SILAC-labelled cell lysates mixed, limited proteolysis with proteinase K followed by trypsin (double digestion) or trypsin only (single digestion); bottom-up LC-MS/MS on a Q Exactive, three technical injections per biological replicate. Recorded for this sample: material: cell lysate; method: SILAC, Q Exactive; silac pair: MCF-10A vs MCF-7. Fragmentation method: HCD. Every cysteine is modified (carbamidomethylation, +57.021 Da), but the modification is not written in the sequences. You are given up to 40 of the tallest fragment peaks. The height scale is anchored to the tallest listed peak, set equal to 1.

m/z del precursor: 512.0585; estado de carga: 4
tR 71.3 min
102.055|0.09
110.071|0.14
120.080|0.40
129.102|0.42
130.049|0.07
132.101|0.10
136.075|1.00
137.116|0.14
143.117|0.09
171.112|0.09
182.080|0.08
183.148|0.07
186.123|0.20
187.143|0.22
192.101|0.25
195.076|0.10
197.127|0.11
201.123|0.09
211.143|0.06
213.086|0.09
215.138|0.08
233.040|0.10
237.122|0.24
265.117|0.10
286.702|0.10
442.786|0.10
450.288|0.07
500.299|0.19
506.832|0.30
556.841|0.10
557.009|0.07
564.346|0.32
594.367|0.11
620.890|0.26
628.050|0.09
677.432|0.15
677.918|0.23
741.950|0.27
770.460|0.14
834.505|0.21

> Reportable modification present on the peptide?
Negative.

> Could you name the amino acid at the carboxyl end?
Lysine, i.e. K.

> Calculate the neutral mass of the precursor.
2044.205 Da, from (m/z − 1.00728) × 4.

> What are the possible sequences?
YTIGKEIIDLVLDRIRK (0.99)

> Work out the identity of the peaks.
102.055: imm(E) | 129.102: y1-H2O | 136.075: imm(Y) | 143.117: internal IG-CO | 171.112: internal IG | 186.123: internal GK | 187.143: internal TI-CO | 197.127: internal TI-H2O | 215.138: internal TI | 237.122: a2 | 265.117: b2 | 286.702: y4²⁺ | 450.288: y7²⁺ | 506.832: y8²⁺ | 564.346: y9²⁺ | 594.367: y15³⁺ | 620.890: y10²⁺ | 628.050: y16³⁺ | 677.432: y11²⁺ | 741.950: y12²⁺ | 834.505: y14²⁺

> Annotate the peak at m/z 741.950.
That's y12²⁺ at m/z 741.950, in other words the last 12 residues (EIIDLVLDRIRK), charge 2+.